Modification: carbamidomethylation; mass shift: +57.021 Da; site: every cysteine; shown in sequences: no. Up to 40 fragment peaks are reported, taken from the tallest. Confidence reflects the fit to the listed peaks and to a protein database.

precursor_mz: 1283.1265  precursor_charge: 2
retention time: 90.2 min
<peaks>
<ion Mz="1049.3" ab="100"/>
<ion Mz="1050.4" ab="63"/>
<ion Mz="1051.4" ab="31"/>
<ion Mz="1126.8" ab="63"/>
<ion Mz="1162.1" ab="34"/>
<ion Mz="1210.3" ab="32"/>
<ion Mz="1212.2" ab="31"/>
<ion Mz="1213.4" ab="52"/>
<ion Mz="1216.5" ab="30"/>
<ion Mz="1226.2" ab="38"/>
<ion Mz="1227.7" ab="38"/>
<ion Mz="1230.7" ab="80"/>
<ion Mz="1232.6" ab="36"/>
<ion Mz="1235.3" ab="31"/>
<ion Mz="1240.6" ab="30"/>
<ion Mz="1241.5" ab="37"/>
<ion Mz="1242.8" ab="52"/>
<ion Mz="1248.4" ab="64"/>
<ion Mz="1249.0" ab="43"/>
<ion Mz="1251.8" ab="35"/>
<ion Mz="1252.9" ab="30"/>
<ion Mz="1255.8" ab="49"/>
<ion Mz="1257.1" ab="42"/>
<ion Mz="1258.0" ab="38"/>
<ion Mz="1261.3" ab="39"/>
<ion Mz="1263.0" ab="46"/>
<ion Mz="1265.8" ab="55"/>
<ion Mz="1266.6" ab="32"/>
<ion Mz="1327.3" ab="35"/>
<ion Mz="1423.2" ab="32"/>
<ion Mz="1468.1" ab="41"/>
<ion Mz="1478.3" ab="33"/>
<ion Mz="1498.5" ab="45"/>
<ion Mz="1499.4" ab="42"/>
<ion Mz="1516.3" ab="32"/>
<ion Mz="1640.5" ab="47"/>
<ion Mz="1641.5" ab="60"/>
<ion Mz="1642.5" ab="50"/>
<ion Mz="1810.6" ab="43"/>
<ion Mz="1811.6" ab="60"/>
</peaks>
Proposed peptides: {"EPLGVCVGIGAWNYPFQIACWK": "60%"}
Precursor neutral mass: 2564.238 Da
Fragment assignments: 1049.3 = y8 | 1050.4 = y8 13C | 1641.5 = y13 13C | 1640.5 = y13 | 1810.6 = y15 | 1212.2 = y9

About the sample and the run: Conditions of this sample: material: liver. Proteins were digested with trypsin. MS2 fragmentation method: CID. The fragment scans are low resolution (about ±0.5 m/z).